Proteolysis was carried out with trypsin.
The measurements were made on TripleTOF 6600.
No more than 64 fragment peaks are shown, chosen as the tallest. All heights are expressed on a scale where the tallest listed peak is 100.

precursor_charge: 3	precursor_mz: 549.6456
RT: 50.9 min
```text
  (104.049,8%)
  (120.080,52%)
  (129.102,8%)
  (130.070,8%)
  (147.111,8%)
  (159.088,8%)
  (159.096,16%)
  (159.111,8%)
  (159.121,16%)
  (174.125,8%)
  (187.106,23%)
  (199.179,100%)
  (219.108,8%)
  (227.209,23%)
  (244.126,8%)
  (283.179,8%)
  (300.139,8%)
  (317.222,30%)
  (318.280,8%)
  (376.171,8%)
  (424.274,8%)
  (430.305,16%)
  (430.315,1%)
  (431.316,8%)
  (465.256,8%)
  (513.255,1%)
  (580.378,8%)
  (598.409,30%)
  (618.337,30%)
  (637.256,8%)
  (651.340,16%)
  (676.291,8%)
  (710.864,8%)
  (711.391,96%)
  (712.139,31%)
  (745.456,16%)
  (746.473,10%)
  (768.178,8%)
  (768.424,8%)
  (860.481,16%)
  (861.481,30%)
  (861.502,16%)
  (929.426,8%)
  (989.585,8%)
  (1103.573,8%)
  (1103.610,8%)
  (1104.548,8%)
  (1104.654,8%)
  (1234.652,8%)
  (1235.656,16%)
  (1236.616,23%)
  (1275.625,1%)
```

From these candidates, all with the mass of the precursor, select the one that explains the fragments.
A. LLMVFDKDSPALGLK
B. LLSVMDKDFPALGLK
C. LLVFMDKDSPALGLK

B
The matched b and y ions number 6 for A, 10 for B and 6 for C.

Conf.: very strong
What each peak is: 147.11 = y1 | 317.22 = y3 | 159.11 = y3^2 | 430.31 = y4 | 598.41 = y6 | 745.46 = y7 | 860.48 = y8 | 1103.61 = y10 | 1234.65 = y11 | 710.86 = y13^2 | 129.10 = y1-H2O | 199.18 = a2 | 120.08 = imm(F)